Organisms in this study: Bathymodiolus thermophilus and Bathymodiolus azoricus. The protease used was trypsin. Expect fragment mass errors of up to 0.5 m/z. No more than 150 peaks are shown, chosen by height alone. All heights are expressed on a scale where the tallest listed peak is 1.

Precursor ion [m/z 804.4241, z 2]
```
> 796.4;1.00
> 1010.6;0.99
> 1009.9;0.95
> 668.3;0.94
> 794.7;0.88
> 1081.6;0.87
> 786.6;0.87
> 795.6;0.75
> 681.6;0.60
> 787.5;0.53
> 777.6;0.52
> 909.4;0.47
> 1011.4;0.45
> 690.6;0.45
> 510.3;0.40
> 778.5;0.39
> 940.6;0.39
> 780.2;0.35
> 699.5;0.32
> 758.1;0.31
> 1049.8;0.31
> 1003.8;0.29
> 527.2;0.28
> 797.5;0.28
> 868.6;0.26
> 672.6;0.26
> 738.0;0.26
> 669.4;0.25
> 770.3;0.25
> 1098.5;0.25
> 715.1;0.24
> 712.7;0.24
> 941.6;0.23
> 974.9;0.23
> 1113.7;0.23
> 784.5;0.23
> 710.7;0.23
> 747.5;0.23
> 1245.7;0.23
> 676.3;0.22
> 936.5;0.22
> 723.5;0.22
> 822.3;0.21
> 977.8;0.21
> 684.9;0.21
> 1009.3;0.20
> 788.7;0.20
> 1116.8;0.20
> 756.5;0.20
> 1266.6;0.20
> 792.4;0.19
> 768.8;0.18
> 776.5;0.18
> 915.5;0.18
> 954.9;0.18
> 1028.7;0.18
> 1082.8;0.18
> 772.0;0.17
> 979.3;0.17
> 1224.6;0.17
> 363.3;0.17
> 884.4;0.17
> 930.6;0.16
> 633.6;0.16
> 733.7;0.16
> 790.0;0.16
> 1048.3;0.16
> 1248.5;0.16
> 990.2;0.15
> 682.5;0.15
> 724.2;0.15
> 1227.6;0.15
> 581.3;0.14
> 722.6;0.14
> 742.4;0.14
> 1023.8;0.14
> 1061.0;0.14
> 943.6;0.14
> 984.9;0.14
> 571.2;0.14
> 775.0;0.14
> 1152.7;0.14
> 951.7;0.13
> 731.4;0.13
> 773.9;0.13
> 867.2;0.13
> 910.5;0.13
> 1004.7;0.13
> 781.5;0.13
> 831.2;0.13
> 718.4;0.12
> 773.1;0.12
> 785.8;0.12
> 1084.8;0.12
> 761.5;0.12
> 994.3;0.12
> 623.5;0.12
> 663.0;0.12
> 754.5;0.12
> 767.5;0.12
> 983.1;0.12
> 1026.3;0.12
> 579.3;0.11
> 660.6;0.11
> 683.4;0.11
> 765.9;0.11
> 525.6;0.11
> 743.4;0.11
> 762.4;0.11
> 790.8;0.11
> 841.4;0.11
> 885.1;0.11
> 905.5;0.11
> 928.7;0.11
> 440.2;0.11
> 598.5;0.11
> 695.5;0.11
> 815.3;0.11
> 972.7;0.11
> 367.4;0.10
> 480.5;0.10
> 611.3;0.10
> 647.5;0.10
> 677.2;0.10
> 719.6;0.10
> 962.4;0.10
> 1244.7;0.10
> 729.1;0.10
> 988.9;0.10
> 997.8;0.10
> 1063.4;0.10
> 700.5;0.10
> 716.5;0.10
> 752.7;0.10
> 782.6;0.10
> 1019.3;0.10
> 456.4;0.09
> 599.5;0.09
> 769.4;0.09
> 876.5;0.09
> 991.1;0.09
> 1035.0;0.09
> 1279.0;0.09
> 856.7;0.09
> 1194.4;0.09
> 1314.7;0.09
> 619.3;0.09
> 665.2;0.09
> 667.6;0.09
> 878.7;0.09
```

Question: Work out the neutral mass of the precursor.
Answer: That works out to 1606.834 Da: (m/z − 1.00728) × 2.

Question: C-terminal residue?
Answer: Arginine (R).

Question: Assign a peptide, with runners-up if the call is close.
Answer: DIINAATIQGTFSTR (confident)

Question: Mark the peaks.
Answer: [(363.3, "y(3)"), (510.3, "y(4)"), (611.3, "y(5)"), (668.3, "y(6)"), (669.4, "y(6) M+1"), (690.6, "y(13)++"), (699.5, "b(7)"), (700.5, "b(7) M+1"), (796.4, "y(7)"), (797.5, "y(7) M+1"), (909.4, "y(8)"), (910.5, "y(8) M+1"), (940.6, "b(9)"), (941.6, "b(9) M+1"), (1010.6, "y(9)"), (1081.6, "y(10)"), (1082.8, "y(10) M+1"), (1098.5, "b(11)"), (1152.7, "y(11)"), (1245.7, "b(12)"), (1266.6, "y(12)"), (1314.7, "b(13)-H2O")]

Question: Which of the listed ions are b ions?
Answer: b7, b9, b11 and b12.

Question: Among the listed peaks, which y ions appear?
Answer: y3, y4, y5, y6, y7, y8, y9, y10, y11, y12 and y13.

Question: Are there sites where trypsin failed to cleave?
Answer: None present.

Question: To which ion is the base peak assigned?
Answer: At m/z 796.4: y(7), corresponding to the last 7 residues (QGTFSTR), charge 1+.